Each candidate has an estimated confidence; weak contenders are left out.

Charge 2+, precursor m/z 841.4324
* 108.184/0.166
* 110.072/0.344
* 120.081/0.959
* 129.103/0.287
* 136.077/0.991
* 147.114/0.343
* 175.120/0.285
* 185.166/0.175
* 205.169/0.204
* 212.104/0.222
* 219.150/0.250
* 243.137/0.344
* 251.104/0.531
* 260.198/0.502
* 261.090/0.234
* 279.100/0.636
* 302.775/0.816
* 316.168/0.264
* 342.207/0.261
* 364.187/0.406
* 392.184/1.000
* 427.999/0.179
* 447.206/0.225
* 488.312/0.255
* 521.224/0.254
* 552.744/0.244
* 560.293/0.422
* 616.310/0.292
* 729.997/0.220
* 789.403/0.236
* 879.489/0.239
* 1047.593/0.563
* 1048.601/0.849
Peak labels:
y(1) +K	147.11
y(2) +L	260.20
y(4) +LD	488.31
y(7) +FML	879.49
y(9) +PA	1047.59
b(2) +(fo)-SY	279.10
b(3) +L	392.18
b(4) +E	521.22
y(1)-H2O	129.10
b(2)-H2O	261.09
a(2)	251.10
a(3)	364.19
int. NP	212.10
int. LE	243.14
int. PAF	316.17
int. PAFM	447.21
int. PAFML	560.29
imm(F)	120.08
imm(Y)	136.08
Top hit: (fo)-SYLENPAFMLLDLK (prob. 85%)
Formula: C78H120N16O23S; Mass error: +4.1 ppm; Share of listed intensity explained: 66%; Bonds covered: 8 of 13; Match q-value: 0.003; Precursor neutral mass: 1680.850 Da

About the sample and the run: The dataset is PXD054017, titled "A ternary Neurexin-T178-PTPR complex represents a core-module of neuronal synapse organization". The study's record names Mus musculus and Rattus norvegicus. The proteins were cleaved with trypsin. Fragmentation used: HCD.